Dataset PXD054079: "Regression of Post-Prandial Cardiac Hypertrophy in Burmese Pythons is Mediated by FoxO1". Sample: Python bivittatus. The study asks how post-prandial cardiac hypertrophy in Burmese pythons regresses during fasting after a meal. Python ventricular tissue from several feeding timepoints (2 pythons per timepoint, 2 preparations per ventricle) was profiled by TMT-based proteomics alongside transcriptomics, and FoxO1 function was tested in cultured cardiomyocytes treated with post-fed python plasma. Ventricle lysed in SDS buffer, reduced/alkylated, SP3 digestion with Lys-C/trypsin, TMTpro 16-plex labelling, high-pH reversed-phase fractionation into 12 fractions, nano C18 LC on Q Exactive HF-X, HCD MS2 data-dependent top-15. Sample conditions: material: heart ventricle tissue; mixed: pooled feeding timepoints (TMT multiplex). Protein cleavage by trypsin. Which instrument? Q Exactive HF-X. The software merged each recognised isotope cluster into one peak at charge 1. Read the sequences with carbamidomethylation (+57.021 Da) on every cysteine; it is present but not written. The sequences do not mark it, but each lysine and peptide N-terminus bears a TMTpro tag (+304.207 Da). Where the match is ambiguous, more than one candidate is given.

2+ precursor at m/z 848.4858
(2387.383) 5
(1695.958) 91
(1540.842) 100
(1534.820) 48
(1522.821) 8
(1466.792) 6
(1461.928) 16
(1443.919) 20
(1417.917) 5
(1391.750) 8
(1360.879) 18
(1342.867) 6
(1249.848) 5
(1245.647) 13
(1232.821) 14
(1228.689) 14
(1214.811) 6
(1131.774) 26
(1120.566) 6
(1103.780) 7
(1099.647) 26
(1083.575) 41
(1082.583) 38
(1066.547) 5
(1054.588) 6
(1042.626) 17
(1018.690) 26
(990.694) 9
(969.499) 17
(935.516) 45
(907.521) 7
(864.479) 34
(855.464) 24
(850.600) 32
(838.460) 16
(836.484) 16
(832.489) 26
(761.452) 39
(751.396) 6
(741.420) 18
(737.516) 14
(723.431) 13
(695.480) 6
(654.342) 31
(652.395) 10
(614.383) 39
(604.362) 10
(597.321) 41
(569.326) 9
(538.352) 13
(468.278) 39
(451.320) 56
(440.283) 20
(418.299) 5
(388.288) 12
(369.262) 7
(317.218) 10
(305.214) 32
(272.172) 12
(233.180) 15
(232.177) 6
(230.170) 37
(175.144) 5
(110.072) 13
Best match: YEGPLAFYK - 0.99
Modifications: only the fixed ones; Elemental formula: C70[13C]14H124N12[15N]4O20; Calculated mass: 1694.9529 Da; Precursor error: +2.5 ppm; Intensity explained: 49%; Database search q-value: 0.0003
Assigned peaks: {"parent": 1695.96, "y1": 451.32, "b6": 935.52, "b2": 597.32, "y2": 614.38, "b1": 468.28, "y3": 761.45, "b7": 1082.58, "b5": 864.48, "whole tag": 305.21, "b3": 654.34, "y7": 1099.65, "y4": 832.49, "a1": 440.28, "y6": 1042.63, "a5": 836.48, "y8": 1228.69, "b8": 1245.65, "a2": 569.33, "a6": 907.52, "a7": 1054.59, "b4": 751.40}